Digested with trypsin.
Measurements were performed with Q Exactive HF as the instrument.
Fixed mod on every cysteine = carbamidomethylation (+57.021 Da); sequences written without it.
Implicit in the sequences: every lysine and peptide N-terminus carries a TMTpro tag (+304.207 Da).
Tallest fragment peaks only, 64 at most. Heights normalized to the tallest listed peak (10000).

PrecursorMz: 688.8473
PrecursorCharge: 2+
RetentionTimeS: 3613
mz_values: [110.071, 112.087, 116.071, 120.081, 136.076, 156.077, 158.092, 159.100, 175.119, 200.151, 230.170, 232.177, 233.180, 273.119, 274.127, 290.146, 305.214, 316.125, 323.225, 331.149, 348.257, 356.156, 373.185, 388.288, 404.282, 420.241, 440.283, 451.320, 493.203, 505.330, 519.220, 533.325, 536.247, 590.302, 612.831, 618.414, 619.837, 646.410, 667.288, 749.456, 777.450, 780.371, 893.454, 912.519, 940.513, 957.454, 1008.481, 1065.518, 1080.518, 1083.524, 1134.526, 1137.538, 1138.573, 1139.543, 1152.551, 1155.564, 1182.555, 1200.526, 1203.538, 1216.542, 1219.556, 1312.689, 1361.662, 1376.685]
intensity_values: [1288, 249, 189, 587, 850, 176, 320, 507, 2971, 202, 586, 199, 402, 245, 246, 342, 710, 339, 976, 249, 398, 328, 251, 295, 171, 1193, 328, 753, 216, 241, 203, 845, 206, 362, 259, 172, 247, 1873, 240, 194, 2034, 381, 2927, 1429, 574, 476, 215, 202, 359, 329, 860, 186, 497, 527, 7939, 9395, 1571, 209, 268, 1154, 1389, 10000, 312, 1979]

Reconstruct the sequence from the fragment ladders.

The 2+ precursor at m/z 688.8473 corresponds to a neutral mass of 1375.680 Da.

y fragments, read from the C-terminus, starting with one water and one proton (19.018):
y1 175.119: +156.101 = R
y2 290.146: +115.027 = D
y ion 957.454: +667.308 = residues left unassigned
From the end of the y ladder to the whole peptide (MH+): 419.23 = D with the terminal +304.21

b series read N-terminus first; origin at a proton (1.007):
b1 420.241: +419.234 = D with the terminal +304.21
b2 533.325: +113.084 = L/I
b3 646.410: +113.085 = L/I
b4 777.450: +131.040 = M
b5 940.513: +163.063 = Y
MH+ - H2O - last b ion: 418.16 = residues left unassigned

b 940.513 plus y 290.146 differs from the neutral mass plus two protons by 147.04 = M(+15.99)

The peptide matched here is DILMYM[Oxidation]DR; its mass is calculated as 1375.680 Da. The steps do not tell L from I, so the letters chosen there are not shown by the ladders.

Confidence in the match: very high, 99%
Interpreted peaks:
112.087: immonium R-NH3
136.076: immonium Y
158.092: y1-NH3
175.119: y1
273.119: y2-NH3
290.146: y2
305.214: whole tag
373.185: y3-CH4SO
420.241: b1
505.330: a2
533.325: b2
536.247: y4-CH4SO
618.414: a3
646.410: b3
667.288: y5-CH4SO
749.456: a4
777.450: b4
780.371: y6-CH4SO
893.454: y7-CH4SO
912.519: a5
940.513: b5
957.454: y7
1138.573: b7-CH4SO
1376.685: precursor